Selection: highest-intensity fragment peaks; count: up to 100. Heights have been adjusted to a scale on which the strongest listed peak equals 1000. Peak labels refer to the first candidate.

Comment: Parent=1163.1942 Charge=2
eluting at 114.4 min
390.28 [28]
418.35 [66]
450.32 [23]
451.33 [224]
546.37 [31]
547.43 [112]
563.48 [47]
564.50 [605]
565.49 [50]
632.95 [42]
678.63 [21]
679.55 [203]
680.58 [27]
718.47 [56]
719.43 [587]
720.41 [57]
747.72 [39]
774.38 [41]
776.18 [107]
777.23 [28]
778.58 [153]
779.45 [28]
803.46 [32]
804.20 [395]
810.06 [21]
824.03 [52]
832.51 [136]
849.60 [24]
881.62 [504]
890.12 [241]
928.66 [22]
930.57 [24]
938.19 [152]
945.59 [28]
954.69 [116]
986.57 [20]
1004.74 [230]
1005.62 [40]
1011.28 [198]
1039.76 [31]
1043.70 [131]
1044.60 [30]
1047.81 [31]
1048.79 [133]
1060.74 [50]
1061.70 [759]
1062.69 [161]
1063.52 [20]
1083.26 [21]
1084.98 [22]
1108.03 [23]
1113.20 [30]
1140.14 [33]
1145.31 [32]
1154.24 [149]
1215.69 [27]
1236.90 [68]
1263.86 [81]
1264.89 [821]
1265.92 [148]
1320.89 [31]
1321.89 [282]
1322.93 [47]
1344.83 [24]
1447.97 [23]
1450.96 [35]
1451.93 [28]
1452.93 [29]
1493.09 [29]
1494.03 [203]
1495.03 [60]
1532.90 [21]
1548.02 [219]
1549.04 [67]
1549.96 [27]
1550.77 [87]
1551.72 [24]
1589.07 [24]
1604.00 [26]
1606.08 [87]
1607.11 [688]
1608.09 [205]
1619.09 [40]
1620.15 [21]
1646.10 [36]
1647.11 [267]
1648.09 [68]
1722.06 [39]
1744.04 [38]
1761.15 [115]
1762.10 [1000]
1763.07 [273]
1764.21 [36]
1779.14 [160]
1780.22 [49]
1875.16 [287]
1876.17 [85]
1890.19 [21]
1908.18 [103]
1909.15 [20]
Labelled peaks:
| m/z | ion |
|---|---|
| 418.35 | b1 |
| 451.33 | y1 |
| 547.43 | b2 |
| 564.50 | y2 |
| 565.49 | y2 13C |
| 679.55 | y3 |
| 680.58 | y3 13C |
| 719.43 | b4 |
| 720.41 | b4 13C |
| 747.72 | y8++ |
| 778.58 | y4 |
| 779.45 | y4 13C |
| 804.20 | y9++ |
| 832.51 | b5 |
| 881.62 | b11++ |
| 890.12 | y11++ |
| 938.19 | b12++ |
| 954.69 | y12++ |
| 1004.74 | y6 |
| 1005.62 | y6 13C |
| 1043.70 | y7-H2O |
| 1061.70 | y7 |
| 1062.69 | y7 13C |
| 1154.24 | precursor-H2O++ |
| 1236.90 | a6 |
| 1264.89 | b6 |
| 1265.92 | b6 13C |
| 1321.89 | b7 |
| 1322.93 | b7 13C |
| 1494.03 | y8 |
| 1495.03 | y8 13C |
| 1548.02 | b9 |
| 1549.04 | b9 13C |
| 1589.07 | y9-H2O |
| 1607.11 | y9 |
| 1608.09 | y9 13C |
| 1619.09 | a10 |
| 1647.11 | b10 |
| 1648.09 | b10 13C |
| 1722.06 | y10 |
| 1744.04 | b11-H2O |
| 1761.15 | y11-H2O |
| 1762.10 | b11 |
| 1763.07 | b11 13C |
| 1779.14 | y11 |
| 1780.22 | y11 13C |
| 1875.16 | b12 |
| 1876.17 | b12 13C |
| 1890.19 | y12-H2O |
| 1908.18 | y12 |
| 1909.15 | y12 13C |
Rank 1: [TMTpro]-LEGDLK[TMTpro]GPEVDIK[TMTpro] - 99%
Chemical formula: C86[13C]21H180N18[15N]6O31; Calculated mass: 2324.3773 Da; Share of listed intensity explained: 84%; Backbone bonds with an ion: 11 of 12; Source protein: Neuroblast differentiation-associated protein AHNAK (AHNAK, Q09666); Residues: 3568-3580; Protein's organism: Homo sapiens; Observed mass: 2324.374 Da

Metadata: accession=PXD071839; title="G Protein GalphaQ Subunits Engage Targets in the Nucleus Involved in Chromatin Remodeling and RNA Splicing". The sample was obtained from Homo sapiens. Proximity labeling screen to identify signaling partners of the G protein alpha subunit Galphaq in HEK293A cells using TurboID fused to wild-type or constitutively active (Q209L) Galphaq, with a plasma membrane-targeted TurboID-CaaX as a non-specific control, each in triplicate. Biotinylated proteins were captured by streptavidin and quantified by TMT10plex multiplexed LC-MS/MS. The sample: strain: HEK293A; material: cells; extract: streptavidin pulldown of biotinylated proteins; multiplexed conditions: Galphaq(Q209L)-TurboID, Galphaq(wild type)-TurboID, TurboID-CaaX control. The digesting enzyme was trypsin. The spectra come from Orbitrap Fusion, and fragmentation was by CID. Fragment tolerance: 0.5 m/z.